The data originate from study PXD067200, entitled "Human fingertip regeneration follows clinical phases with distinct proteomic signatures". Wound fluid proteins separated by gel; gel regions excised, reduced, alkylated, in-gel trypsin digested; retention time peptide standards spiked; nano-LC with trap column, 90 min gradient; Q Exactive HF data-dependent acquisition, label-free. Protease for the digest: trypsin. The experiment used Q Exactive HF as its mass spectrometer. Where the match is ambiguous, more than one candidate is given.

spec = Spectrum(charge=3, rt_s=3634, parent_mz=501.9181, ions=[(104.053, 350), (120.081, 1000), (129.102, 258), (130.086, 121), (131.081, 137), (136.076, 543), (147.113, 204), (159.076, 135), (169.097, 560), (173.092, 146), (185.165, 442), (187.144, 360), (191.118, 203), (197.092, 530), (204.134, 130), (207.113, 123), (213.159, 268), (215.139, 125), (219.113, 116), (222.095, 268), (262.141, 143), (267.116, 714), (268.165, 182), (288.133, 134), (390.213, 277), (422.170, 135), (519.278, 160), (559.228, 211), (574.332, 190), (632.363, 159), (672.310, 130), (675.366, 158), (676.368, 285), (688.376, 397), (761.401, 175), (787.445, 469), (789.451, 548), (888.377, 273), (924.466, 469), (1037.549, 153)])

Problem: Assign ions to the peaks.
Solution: y1 at 147.11, y2 at 262.14, y4 at 519.28, y5 at 632.36, y6 at 761.40, y7 at 924.47, y8 at 1037.55, y1-18 at 129.10, y1-17 at 130.09, a2 at 267.12, immonium M at 104.05, immonium Y at 136.08

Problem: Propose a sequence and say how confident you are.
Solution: MYATIYELKEDK, very strong, 99%

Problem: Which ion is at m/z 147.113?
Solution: m/z 147.113 is labelled y1, which refers to the last residue (K), charge 1+.

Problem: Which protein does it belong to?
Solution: Neutrophil gelatinase-associated lipocalin (LCN2, P80188), residues 71 to 82.

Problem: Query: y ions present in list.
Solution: y1, y2, y4, y5, y6, y7 and y8.